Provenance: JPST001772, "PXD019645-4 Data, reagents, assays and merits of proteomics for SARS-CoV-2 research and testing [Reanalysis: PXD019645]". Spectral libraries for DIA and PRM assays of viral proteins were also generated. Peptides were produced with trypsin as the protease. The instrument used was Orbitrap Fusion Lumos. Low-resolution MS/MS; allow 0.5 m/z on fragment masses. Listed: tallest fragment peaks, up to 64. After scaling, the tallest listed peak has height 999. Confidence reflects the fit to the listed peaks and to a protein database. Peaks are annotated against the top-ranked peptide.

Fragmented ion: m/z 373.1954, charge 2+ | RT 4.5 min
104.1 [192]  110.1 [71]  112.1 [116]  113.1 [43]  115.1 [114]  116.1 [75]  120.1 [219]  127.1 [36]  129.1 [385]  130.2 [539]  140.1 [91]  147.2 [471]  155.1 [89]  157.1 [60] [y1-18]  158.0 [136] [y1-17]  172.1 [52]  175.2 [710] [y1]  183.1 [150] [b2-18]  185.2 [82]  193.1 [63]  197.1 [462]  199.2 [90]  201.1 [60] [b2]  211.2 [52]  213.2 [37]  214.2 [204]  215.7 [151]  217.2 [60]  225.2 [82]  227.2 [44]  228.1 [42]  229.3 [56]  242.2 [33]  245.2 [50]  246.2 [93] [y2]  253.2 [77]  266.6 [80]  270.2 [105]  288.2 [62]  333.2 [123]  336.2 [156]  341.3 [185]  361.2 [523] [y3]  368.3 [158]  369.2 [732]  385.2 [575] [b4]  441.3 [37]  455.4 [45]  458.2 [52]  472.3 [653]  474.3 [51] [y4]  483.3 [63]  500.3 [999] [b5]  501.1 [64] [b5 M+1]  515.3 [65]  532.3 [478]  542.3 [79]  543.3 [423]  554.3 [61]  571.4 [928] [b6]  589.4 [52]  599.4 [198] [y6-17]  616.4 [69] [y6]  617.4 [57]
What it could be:
1) EAALDAR (prob. 95%)
Mods: none; Precursor error: -0.5 ppm; Explained intensity: 37%; Backbone bonds with an ion: 6 of 6; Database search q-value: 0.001; Precursor neutral mass: 744.376 Da; Order not shown by the fragments: none